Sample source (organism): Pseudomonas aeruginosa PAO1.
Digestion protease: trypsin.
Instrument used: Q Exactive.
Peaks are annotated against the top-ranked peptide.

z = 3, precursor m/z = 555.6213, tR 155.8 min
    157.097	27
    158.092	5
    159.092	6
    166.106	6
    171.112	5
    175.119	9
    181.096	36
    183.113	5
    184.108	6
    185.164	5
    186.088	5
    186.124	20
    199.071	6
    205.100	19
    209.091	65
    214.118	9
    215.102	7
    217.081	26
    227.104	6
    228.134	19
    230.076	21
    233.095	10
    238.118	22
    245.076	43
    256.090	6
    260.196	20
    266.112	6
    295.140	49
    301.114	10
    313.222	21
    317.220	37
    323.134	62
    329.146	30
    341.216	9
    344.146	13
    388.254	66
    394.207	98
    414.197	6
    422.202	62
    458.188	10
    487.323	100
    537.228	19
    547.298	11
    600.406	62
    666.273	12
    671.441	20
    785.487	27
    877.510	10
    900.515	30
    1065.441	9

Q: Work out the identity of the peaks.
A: {"260.196": "y2", "317.220": "y3", "388.254": "y4", "487.323": "y5", "600.406": "y6", "671.441": "y7", "785.487": "y8", "900.515": "y9", "209.091": "b2", "266.112": "b3", "323.134": "b4", "422.202": "b5", "537.228": "b6", "666.273": "b7", "1065.441": "b11", "181.096": "a2", "238.118": "a3", "295.140": "a4", "394.207": "a5", "157.097": "internal-GV", "158.092": "internal-NA-CO", "171.112": "internal-VA", "186.088": "internal-NA", "214.118": "internal-GGV", "215.102": "internal-VD", "217.081": "internal-DE-CO", "228.134": "internal-VAG", "230.076": "internal-DN", "245.076": "internal-DE", "301.114": "internal-DNA", "329.146": "internal-VDN", "341.216": "internal-LVAG", "344.146": "internal-VDE", "414.197": "internal-DNAL", "458.188": "internal-EVDN"}

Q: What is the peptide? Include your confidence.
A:
#1 (pyro)-QPGGVDEVDNALVAGIK (confidence 99%)

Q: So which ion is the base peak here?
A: m/z 487.323 is labelled y5, which refers to the last 5 residues (VAGIK), charge 1+.